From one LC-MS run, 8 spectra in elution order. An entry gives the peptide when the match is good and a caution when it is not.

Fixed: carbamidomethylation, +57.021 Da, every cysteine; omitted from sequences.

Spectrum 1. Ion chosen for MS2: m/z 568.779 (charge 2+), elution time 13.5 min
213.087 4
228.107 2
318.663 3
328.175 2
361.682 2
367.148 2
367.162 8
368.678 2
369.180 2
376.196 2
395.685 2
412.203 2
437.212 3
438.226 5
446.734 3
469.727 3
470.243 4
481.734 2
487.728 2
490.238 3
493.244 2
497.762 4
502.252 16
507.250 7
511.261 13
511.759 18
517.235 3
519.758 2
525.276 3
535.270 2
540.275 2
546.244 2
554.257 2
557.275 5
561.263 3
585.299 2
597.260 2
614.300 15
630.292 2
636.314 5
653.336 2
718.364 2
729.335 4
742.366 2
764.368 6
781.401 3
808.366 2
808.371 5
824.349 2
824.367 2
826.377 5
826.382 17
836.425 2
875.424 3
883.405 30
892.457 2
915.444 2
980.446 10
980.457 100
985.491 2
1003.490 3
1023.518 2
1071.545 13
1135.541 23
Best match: GVPGPDGSHTGR - very high
Modified residues: none | Precursor neutral mass: 1135.543 Da | Residues whose order the peaks leave open: H9-R12
What each peak is:
213.087 4 internal PD
228.107 2 unassigned
318.663 3 unassigned
328.175 2 unassigned
361.682 2 unassigned
367.148 2 unassigned
367.162 8 internal PGPD
368.678 2 unassigned
369.180 2 unassigned
376.196 2 unassigned
395.685 2 unassigned
412.203 2 unassigned
437.212 3 unassigned
438.226 5 unassigned
446.734 3 unassigned
469.727 3 unassigned
470.243 4 y4
481.734 2 y10-H2O²⁺
487.728 2 unassigned
490.238 3 unassigned
493.244 2 unassigned
497.762 4 unassigned
502.252 16 unassigned
507.250 7 unassigned
511.261 13 unassigned
511.759 18 unassigned
517.235 3 unassigned
519.758 2 unassigned
525.276 3 unassigned
535.270 2 unassigned
540.275 2 y11²⁺
546.244 2 unassigned
554.257 2 unassigned
557.275 5 y5
561.263 3 unassigned
585.299 2 unassigned
597.260 2 unassigned
614.300 15 y6
630.292 2 unassigned
636.314 5 unassigned
653.336 2 unassigned
718.364 2 unassigned
729.335 4 y7
742.366 2 unassigned
764.368 6 unassigned
781.401 3 unassigned
808.366 2 unassigned
808.371 5 y8-H2O
824.349 2 unassigned
824.367 2 unassigned
826.377 5 unassigned
826.382 17 y8
836.425 2 unassigned
875.424 3 unassigned
883.405 30 y9
892.457 2 unassigned
915.444 2 unassigned
980.446 10 unassigned
980.457 100 y10
985.491 2 unassigned
1003.490 3 unassigned
1023.518 2 unassigned
1071.545 13 unassigned
1135.541 23 unassigned

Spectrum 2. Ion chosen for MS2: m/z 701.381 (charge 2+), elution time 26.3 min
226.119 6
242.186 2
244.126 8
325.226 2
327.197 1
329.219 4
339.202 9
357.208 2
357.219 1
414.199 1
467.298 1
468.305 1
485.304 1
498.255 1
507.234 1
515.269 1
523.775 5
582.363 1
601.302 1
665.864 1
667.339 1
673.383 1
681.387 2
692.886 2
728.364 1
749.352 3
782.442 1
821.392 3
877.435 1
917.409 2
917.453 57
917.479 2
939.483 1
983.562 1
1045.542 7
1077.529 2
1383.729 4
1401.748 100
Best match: AATLKPAELSGGMR - very high
Modified residues: none | Precursor neutral mass: 1400.747 Da | Residues whose order the peaks leave open: A2-T3, S10-R14
What each peak is:
226.119 6 b3-H2O
242.186 2 internal LK
244.126 8 b3
325.226 2 unassigned
327.197 1 b7²⁺
329.219 4 a4
339.202 9 b4-H2O
357.208 2 b4
357.219 1 unassigned
414.199 1 unassigned
467.298 1 b5-H2O
468.305 1 unassigned
485.304 1 b5
498.255 1 internal PAELS
507.234 1 y5
515.269 1 unassigned
523.775 5 unassigned
582.363 1 b6
601.302 1 unassigned
665.864 1 y13²⁺
667.339 1 unassigned
673.383 1 unassigned
681.387 2 unassigned
692.886 2 unassigned
728.364 1 unassigned
749.352 3 y7
782.442 1 b8
821.392 3 unassigned
877.435 1 unassigned
917.409 2 unassigned
917.453 57 y9
917.479 2 unassigned
939.483 1 unassigned
983.562 1 unassigned
1045.542 7 y10
1077.529 2 unassigned
1383.729 4 unassigned
1401.748 100 prec

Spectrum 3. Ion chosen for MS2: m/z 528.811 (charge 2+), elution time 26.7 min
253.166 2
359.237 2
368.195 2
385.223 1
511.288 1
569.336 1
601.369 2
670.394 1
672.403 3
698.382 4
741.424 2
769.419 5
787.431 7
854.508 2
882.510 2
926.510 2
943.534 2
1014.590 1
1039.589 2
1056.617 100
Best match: LRDALEAIR - very high
Modified residues: none | Precursor neutral mass: 1055.607 Da | Residues whose order the peaks leave open: none
What each peak is:
253.166 2 b2-NH3
359.237 2 y3
368.195 2 b3-NH3
385.223 1 b3
511.288 1 unassigned
569.336 1 b5
601.369 2 y5
670.394 1 unassigned
672.403 3 y6
698.382 4 b6
741.424 2 a7
769.419 5 b7
787.431 7 y7
854.508 2 a8
882.510 2 b8
926.510 2 y8-NH3
943.534 2 y8
1014.590 1 unassigned
1039.589 2 unassigned
1056.617 100 prec

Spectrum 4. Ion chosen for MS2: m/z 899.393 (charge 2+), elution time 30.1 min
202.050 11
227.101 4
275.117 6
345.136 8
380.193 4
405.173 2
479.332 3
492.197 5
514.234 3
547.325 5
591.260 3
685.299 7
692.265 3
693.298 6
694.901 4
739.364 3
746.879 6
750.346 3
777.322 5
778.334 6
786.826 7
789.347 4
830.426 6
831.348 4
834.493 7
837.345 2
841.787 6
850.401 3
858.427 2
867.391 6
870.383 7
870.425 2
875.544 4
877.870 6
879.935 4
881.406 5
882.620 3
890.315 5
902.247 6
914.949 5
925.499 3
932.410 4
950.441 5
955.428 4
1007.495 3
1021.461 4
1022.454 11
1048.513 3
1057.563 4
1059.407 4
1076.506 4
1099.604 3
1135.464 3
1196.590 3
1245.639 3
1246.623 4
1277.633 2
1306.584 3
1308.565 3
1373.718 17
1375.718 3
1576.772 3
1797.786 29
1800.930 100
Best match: CLAM(ox)VDAAADTGCDAIK - high
Modified residues: oxidation on M4 | Precursor neutral mass: 1796.771 Da | Residues whose order the peaks leave open: C1-M4, D6-A7, A9-T11, G12-K17
What each peak is:
202.050 11 unassigned
227.101 4 unassigned
275.117 6 unassigned
345.136 8 unassigned
380.193 4 unassigned
405.173 2 unassigned
479.332 3 unassigned
492.197 5 b4
514.234 3 unassigned
547.325 5 unassigned
591.260 3 b5
685.299 7 unassigned
692.265 3 unassigned
693.298 6 unassigned
694.901 4 unassigned
739.364 3 unassigned
746.879 6 unassigned
750.346 3 unassigned
777.322 5 b7
778.334 6 unassigned
786.826 7 unassigned
789.347 4 unassigned
830.426 6 unassigned
831.348 4 unassigned
834.493 7 unassigned
837.345 2 unassigned
841.787 6 unassigned
850.401 3 unassigned
858.427 2 unassigned
867.391 6 prec-CH4SO²⁺
870.383 7 unassigned
870.425 2 unassigned
875.544 4 unassigned
877.870 6 unassigned
879.935 4 unassigned
881.406 5 unassigned
882.620 3 unassigned
890.315 5 unassigned
902.247 6 unassigned
914.949 5 unassigned
925.499 3 unassigned
932.410 4 y9-H2O
950.441 5 y9
955.428 4 unassigned
1007.495 3 unassigned
1021.461 4 y10
1022.454 11 unassigned
1048.513 3 unassigned
1057.563 4 unassigned
1059.407 4 unassigned
1076.506 4 unassigned
1099.604 3 unassigned
1135.464 3 b11
1196.590 3 unassigned
1245.639 3 unassigned
1246.623 4 unassigned
1277.633 2 unassigned
1306.584 3 y13
1308.565 3 unassigned
1373.718 17 unassigned
1375.718 3 unassigned
1576.772 3 unassigned
1797.786 29 unassigned
1800.930 100 unassigned

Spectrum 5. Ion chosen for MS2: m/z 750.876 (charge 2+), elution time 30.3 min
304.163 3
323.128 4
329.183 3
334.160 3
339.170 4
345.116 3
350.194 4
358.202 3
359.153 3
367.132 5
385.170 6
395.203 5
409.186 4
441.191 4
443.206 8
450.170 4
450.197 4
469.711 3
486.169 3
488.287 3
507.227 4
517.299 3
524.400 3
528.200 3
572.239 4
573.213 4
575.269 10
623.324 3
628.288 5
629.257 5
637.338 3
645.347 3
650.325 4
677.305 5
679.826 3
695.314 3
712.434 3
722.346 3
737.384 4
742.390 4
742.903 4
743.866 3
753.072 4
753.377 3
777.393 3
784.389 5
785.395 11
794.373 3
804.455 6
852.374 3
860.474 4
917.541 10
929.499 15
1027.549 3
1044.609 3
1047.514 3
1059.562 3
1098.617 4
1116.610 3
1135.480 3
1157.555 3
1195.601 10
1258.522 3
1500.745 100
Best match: AAYHEAGLLGEVDR - high
Modified residues: none | Precursor neutral mass: 1499.737 Da | Residues whose order the peaks leave open: A6-L9, G10-R14
What each peak is:
304.163 3 unassigned
323.128 4 unassigned
329.183 3 unassigned
334.160 3 unassigned
339.170 4 unassigned
345.116 3 unassigned
350.194 4 unassigned
358.202 3 unassigned
359.153 3 unassigned
367.132 5 unassigned
385.170 6 unassigned
395.203 5 unassigned
409.186 4 unassigned
441.191 4 unassigned
443.206 8 b4
450.170 4 unassigned
450.197 4 unassigned
469.711 3 unassigned
486.169 3 unassigned
488.287 3 unassigned
507.227 4 unassigned
517.299 3 unassigned
524.400 3 unassigned
528.200 3 unassigned
572.239 4 b5
573.213 4 unassigned
575.269 10 y5
623.324 3 unassigned
628.288 5 unassigned
629.257 5 unassigned
637.338 3 unassigned
645.347 3 unassigned
650.325 4 unassigned
677.305 5 unassigned
679.826 3 y12²⁺
695.314 3 unassigned
712.434 3 unassigned
722.346 3 unassigned
737.384 4 unassigned
742.390 4 unassigned
742.903 4 unassigned
743.866 3 unassigned
753.072 4 unassigned
753.377 3 unassigned
777.393 3 unassigned
784.389 5 unassigned
785.395 11 unassigned
794.373 3 unassigned
804.455 6 unassigned
852.374 3 unassigned
860.474 4 unassigned
917.541 10 unassigned
929.499 15 y9
1027.549 3 unassigned
1044.609 3 unassigned
1047.514 3 unassigned
1059.562 3 unassigned
1098.617 4 unassigned
1116.610 3 unassigned
1135.480 3 unassigned
1157.555 3 unassigned
1195.601 10 y11
1258.522 3 unassigned
1500.745 100 unassigned

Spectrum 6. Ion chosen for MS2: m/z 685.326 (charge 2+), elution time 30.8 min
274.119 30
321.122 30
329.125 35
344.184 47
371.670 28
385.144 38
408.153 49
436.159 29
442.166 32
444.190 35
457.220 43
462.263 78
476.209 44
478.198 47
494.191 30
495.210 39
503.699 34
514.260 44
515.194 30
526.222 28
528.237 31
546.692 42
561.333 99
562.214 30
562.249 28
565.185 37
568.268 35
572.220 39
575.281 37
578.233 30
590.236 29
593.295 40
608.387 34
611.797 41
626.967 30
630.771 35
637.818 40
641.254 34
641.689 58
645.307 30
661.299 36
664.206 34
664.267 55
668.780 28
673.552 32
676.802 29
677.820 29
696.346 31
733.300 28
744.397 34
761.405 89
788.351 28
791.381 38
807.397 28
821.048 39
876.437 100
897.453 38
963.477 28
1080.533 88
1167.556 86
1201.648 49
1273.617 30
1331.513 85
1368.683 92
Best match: MASGFDAEVTVSR - very high
Modified residues: none | Precursor neutral mass: 1368.637 Da | Residues whose order the peaks leave open: M1-A2, G4-F5, A7-E8, T10-R13
What each peak is:
274.119 30 unassigned
321.122 30 unassigned
329.125 35 b4-H2O
344.184 47 unassigned
371.670 28 unassigned
385.144 38 unassigned
408.153 49 unassigned
436.159 29 unassigned
442.166 32 unassigned
444.190 35 unassigned
457.220 43 unassigned
462.263 78 y4
476.209 44 unassigned
478.198 47 unassigned
494.191 30 unassigned
495.210 39 unassigned
503.699 34 unassigned
514.260 44 unassigned
515.194 30 unassigned
526.222 28 unassigned
528.237 31 unassigned
546.692 42 unassigned
561.333 99 y5
562.214 30 unassigned
562.249 28 unassigned
565.185 37 unassigned
568.268 35 unassigned
572.220 39 unassigned
575.281 37 y11-H2O²⁺
578.233 30 unassigned
590.236 29 unassigned
593.295 40 unassigned
608.387 34 unassigned
611.797 41 unassigned
626.967 30 unassigned
630.771 35 unassigned
637.818 40 unassigned
641.254 34 unassigned
641.689 58 unassigned
645.307 30 unassigned
661.299 36 unassigned
664.206 34 unassigned
664.267 55 unassigned
668.780 28 unassigned
673.552 32 unassigned
676.802 29 prec-NH3²⁺
677.820 29 unassigned
696.346 31 unassigned
733.300 28 unassigned
744.397 34 unassigned
761.405 89 y7
788.351 28 unassigned
791.381 38 unassigned
807.397 28 unassigned
821.048 39 unassigned
876.437 100 y8
897.453 38 unassigned
963.477 28 unassigned
1080.533 88 y10
1167.556 86 y11
1201.648 49 unassigned
1273.617 30 unassigned
1331.513 85 unassigned
1368.683 92 unassigned

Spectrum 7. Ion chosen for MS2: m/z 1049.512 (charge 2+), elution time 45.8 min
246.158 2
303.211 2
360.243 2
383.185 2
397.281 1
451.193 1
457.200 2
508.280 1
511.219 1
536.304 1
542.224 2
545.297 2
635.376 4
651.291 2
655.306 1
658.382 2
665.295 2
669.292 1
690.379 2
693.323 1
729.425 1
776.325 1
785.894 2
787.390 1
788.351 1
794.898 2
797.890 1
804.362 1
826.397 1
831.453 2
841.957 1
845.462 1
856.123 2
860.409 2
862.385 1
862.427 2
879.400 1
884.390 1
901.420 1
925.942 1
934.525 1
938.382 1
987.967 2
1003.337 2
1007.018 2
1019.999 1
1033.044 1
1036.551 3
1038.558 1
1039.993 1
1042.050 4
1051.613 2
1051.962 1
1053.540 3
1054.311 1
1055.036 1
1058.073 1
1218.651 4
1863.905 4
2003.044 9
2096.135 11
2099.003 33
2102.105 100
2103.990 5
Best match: SFFEGPESGFINGALDAIAR - high
Modified residues: none | Precursor neutral mass: 2097.009 Da | Residues whose order the peaks leave open: S1-F2, F3-E4, G5-P6, E7-G9, F10-G13, D16-I18, A19-R20
What each peak is:
246.158 2 y2
303.211 2 unassigned
360.243 2 unassigned
383.185 2 unassigned
397.281 1 unassigned
451.193 1 unassigned
457.200 2 unassigned
508.280 1 unassigned
511.219 1 b4
536.304 1 unassigned
542.224 2 unassigned
545.297 2 y5
635.376 4 unassigned
651.291 2 unassigned
655.306 1 unassigned
658.382 2 y6
665.295 2 b6
669.292 1 unassigned
690.379 2 unassigned
693.323 1 unassigned
729.425 1 y7
776.325 1 b7-H2O
785.894 2 y16-NH3²⁺
787.390 1 unassigned
788.351 1 unassigned
794.898 2 unassigned
797.890 1 unassigned
804.362 1 unassigned
826.397 1 unassigned
831.453 2 unassigned
841.957 1 unassigned
845.462 1 unassigned
856.123 2 unassigned
860.409 2 unassigned
862.385 1 unassigned
862.427 2 unassigned
879.400 1 unassigned
884.390 1 unassigned
901.420 1 unassigned
925.942 1 unassigned
934.525 1 unassigned
938.382 1 b9
987.967 2 unassigned
1003.337 2 unassigned
1007.018 2 unassigned
1019.999 1 unassigned
1033.044 1 unassigned
1036.551 3 unassigned
1038.558 1 unassigned
1039.993 1 unassigned
1042.050 4 unassigned
1051.613 2 unassigned
1051.962 1 unassigned
1053.540 3 unassigned
1054.311 1 unassigned
1055.036 1 unassigned
1058.073 1 unassigned
1218.651 4 unassigned
1863.905 4 y18
2003.044 9 unassigned
2096.135 11 unassigned
2099.003 33 unassigned
2102.105 100 unassigned
2103.990 5 unassigned

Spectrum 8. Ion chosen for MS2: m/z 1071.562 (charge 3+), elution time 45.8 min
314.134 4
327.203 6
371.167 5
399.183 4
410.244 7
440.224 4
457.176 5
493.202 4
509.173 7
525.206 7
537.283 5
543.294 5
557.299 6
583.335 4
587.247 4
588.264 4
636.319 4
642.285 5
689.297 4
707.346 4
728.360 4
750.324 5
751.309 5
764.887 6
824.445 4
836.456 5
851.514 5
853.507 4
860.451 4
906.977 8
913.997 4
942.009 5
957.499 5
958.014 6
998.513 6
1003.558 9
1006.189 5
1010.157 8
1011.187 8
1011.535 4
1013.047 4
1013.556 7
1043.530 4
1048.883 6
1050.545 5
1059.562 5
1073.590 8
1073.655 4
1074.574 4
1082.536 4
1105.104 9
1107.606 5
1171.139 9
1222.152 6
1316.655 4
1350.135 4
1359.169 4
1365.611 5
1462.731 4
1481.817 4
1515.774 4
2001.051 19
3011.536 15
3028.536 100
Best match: ALPTDSWTQLVSTAAGLTSYQLSEHGPLLR - low
Precursor neutral mass: 3211.664 Da
What each peak is:
314.134 4 internal PTD
327.203 6 unassigned
371.167 5 unassigned
399.183 4 unassigned
410.244 7 unassigned
440.224 4 unassigned
457.176 5 unassigned
493.202 4 unassigned
509.173 7 unassigned
525.206 7 unassigned
537.283 5 unassigned
543.294 5 unassigned
557.299 6 unassigned
583.335 4 unassigned
587.247 4 internal PTDSW
588.264 4 unassigned
636.319 4 unassigned
642.285 5 unassigned
689.297 4 unassigned
707.346 4 unassigned
728.360 4 unassigned
750.324 5 unassigned
751.309 5 unassigned
764.887 6 unassigned
824.445 4 unassigned
836.456 5 unassigned
851.514 5 unassigned
853.507 4 unassigned
860.451 4 unassigned
906.977 8 y17²⁺
913.997 4 unassigned
942.009 5 unassigned
957.499 5 y18²⁺
958.014 6 unassigned
998.513 6 unassigned
1003.558 9 y9-H2O
1006.189 5 unassigned
1010.157 8 unassigned
1011.187 8 unassigned
1011.535 4 unassigned
1013.047 4 unassigned
1013.556 7 unassigned
1043.530 4 unassigned
1048.883 6 unassigned
1050.545 5 y20²⁺
1059.562 5 unassigned
1073.590 8 unassigned
1073.655 4 unassigned
1074.574 4 unassigned
1082.536 4 unassigned
1105.104 9 unassigned
1107.606 5 unassigned
1171.139 9 y22²⁺
1222.152 6 unassigned
1316.655 4 unassigned
1350.135 4 unassigned
1359.169 4 unassigned
1365.611 5 unassigned
1462.731 4 unassigned
1481.817 4 unassigned
1515.774 4 unassigned
2001.051 19 y19
3011.536 15 y28-NH3
3028.536 100 y28

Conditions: Sample organism: Caulobacter vibrioides NA1000. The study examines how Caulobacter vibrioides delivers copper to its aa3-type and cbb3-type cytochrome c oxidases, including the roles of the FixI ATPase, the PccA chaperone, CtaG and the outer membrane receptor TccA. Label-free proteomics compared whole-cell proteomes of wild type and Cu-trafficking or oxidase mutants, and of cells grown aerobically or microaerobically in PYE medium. The sample: strain: NA1000; material: whole cells. Digest: trypsin. Instrument of acquisition: timsTOF Pro.